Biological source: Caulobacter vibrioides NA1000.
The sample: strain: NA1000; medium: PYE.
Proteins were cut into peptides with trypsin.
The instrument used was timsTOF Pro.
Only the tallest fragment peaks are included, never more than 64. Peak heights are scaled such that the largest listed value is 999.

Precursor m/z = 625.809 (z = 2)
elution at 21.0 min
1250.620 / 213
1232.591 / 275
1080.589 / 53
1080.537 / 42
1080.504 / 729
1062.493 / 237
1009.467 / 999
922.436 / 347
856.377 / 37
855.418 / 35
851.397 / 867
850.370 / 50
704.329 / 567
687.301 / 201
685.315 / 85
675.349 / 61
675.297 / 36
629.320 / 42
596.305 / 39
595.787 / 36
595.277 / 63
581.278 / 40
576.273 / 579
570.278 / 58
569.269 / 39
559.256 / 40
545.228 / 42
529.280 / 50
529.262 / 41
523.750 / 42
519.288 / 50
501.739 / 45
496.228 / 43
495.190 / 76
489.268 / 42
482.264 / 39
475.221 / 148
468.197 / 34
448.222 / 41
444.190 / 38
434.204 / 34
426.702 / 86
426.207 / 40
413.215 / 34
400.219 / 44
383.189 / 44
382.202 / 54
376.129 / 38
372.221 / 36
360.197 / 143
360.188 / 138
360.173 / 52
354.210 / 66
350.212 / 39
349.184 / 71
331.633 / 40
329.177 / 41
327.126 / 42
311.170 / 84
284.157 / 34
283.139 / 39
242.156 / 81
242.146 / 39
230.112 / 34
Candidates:
  AVASAFQTDQGR, probability 0.99
Formula: C52H83N17O19; Bond coverage: 8 of 11; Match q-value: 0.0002; Protein match: Membrane lipoprotein (CCNA_02406, A0A0H3CAD4); Position in protein: 104-115; Organism: Caulobacter vibrioides; Peptide ends: one end was not made by the enzyme
Fragment assignments: 1009.467 = y9 | 851.397 = y7 | 1080.504 = y10 | 576.273 = y5 | 704.329 = y6 | 922.436 = y8 | 1062.493 = y10-H2O | 687.301 = y6-NH3 | 475.221 = y4 | 360.197 = y3 | 311.170 = b4-H2O | 675.349 = b7 | 382.202 = b5-H2O | 529.280 = b6-H2O | 400.219 = b5 | 496.228 = y9-H2O++ | 329.177 = b4 | 426.207 = y7++ | 581.278 = y11-H2O++ | 242.146 = b3 | 372.221 = a5 | 434.204 = int. SAFQ | 230.112 = int. QT